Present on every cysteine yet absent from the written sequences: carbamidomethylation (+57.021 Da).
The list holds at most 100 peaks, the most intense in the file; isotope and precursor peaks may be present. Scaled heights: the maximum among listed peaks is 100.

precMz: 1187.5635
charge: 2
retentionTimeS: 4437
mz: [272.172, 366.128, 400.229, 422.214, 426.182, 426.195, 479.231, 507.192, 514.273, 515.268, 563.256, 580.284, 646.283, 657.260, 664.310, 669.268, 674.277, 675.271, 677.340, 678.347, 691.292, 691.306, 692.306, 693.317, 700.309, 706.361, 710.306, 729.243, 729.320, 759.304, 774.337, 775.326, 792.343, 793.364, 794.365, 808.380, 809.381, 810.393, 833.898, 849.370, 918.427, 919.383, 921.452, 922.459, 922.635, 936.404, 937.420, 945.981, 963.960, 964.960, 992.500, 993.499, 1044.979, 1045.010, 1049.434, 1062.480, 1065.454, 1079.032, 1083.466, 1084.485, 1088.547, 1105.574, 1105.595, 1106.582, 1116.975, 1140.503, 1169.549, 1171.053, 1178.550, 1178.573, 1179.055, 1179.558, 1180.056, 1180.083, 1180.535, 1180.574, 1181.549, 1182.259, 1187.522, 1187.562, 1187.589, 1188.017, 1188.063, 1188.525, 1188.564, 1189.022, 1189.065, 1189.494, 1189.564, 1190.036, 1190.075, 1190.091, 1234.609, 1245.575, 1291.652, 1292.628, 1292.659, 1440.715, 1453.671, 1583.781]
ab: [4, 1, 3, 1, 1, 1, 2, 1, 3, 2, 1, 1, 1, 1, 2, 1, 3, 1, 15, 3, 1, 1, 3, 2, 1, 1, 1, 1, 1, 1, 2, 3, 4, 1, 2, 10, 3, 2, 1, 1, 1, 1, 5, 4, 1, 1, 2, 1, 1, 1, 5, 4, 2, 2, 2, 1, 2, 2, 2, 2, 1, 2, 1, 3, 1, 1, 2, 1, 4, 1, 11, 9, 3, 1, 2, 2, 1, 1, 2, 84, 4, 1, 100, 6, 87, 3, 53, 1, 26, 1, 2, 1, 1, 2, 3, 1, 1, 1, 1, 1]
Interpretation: VGEYNQTGSFGELALMYNQPR, probability 0.99
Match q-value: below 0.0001
Assigned peaks: precursor²⁺ 13C at 1188.063, precursor²⁺ 13C2 at 1188.564, precursor²⁺ at 1187.562, precursor²⁺ 13C3 at 1189.065, y5 at 677.340, precursor-NH3²⁺ at 1179.055, y6 at 808.380, precursor-NH3²⁺ 13C at 1179.558, y7 at 921.452, y8 at 992.500, y8 13C at 993.499, b7 at 792.343, precursor-H2O²⁺ at 1178.550, y7 13C at 922.459, y2 at 272.172, precursor-NH3²⁺ 13C2 at 1180.056, y11 at 1291.652, y4 at 514.273, b6-NH3 at 674.277, y5 13C at 678.347, y6 13C at 809.381, y3 at 400.229, b7-NH3 at 775.326, y18²⁺ at 1044.979, int. ALMY at 479.231, b10 at 1083.466, b10-H2O at 1065.454, y9 at 1105.574, b7-H2O at 774.337, y11 13C at 1292.659, b8 at 849.370, b14 at 1453.671, b9-NH3 at 919.383, b6 at 691.306, b9 at 936.404, b5 at 563.256, b11 at 1140.503, y9-NH3 at 1088.547, y15-NH3²⁺ at 833.898, y10 at 1234.609

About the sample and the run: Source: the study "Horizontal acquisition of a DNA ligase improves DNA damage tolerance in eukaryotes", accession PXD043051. Sample from Adineta vaga. The sample: material: whole animal soluble protein extract. The proteins were cleaved with trypsin. MS used: timsTOF Pro.